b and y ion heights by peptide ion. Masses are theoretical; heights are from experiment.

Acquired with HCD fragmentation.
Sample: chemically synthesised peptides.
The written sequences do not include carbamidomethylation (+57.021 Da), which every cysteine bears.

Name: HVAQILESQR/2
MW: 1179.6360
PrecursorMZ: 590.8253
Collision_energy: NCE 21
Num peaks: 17
175.119 3 y1
237.135 100 b2
308.172 10 b3
390.210 9 y3
436.230 8 b4
437.243 1 y7^2
519.252 8 y4
522.296 3 y9^2
549.314 11 b5
632.336 15 y5
662.398 6 b6
745.420 8 y6
791.441 6 b7
873.479 11 y7
944.516 91 y8
1006.532 1 b9
1043.584 12 y9

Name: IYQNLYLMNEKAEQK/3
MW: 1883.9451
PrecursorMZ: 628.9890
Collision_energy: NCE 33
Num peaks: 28
147.113 35 y1
275.171 31 y2
277.155 61 b2
404.214 9 y3
405.213 16 b3
423.719 10 y7^2
475.251 43 y4
489.240 27 y8^2
519.256 28 b4
545.782 41 y9^2
603.346 28 y5
627.313 68 y10^2
632.340 12 b5
683.855 24 y11^2
732.389 30 y6
740.877 45 y12^2
741.376 39 b12^2
795.404 5 b6
804.906 28 y13^2
805.898 9 b13^2
846.432 60 y7
886.438 29 y14^2
977.472 100 y8
1090.556 79 y9
1253.620 65 y10
1366.703 16 y11
1480.746 11 y12
1481.746 9 b12

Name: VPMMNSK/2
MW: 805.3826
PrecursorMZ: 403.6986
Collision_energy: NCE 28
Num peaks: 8
147.113 1 y1
197.128 3 b2
234.145 2 y2
348.188 3 y3
354.164 100 y6^2
479.228 13 y4
610.269 24 y5
707.321 27 y6